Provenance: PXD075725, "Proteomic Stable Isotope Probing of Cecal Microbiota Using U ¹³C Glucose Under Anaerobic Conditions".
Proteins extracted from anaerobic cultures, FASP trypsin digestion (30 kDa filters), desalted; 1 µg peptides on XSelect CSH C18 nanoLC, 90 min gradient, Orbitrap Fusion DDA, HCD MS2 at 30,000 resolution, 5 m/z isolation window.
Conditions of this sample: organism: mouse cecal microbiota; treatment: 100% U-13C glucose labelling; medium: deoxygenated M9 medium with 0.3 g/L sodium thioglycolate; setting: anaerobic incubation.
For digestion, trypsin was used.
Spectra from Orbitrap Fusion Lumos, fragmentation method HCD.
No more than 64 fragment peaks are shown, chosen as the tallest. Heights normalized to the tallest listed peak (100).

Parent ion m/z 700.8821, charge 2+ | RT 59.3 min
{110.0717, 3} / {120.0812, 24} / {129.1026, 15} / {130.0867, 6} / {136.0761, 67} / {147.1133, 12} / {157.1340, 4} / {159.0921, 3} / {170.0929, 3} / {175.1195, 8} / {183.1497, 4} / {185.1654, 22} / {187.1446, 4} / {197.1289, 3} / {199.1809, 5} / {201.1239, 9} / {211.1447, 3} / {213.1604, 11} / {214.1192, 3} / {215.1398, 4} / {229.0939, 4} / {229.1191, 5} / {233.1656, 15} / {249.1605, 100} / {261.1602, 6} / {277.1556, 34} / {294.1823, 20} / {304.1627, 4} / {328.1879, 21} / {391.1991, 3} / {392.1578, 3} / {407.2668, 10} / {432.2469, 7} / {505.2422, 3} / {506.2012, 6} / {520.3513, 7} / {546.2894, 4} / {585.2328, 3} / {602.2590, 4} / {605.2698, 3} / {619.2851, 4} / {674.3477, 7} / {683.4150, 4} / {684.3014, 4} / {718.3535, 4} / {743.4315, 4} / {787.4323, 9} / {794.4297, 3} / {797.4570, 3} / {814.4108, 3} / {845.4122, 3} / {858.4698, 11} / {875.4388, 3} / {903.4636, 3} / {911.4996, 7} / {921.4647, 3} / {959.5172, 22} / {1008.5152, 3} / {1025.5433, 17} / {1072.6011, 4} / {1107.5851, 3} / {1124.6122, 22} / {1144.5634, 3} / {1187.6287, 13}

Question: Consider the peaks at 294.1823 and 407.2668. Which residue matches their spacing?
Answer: gap=113.0845; residue=leucine or isoleucine (L/I); residue mass=113.0841

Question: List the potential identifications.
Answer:
- YIVNNNYLIFK - firm

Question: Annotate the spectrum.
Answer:
- 120.0812: Imm-F
- 129.1026: y1-H2O
- 130.0867: y1-NH3
- 136.0761: Imm-Y
- 147.1133: y1
- 214.1192: int VN
- 229.0939: int NN
- 233.1656: int IF-CO
- 249.1605: a2
- 261.1602: int IF
- 277.1556: b2
- 294.1823: y2
- 391.1991: int NYL
- 392.1578: int NNY
- 407.2668: y3
- 505.2422: int NNYL
- 506.2012: int NNNY
- 520.3513: y4
- 683.4150: y5
- 718.3535: b6
- 797.4570: y6
- 911.4996: y7
- 1008.5152: y8-NH3
- 1025.5433: y8
- 1107.5851: b9
- 1124.6122: y9
Apparently also in the isolation window: VLDITALQLEER [z=2] - y1 175.1195, b2 213.1604, y2 304.1627, b3 328.1879, y4 546.2894, y5 674.3477, y6 787.4323, y7 858.4698, y8 959.5172, y9 1072.6011, y10 1187.6287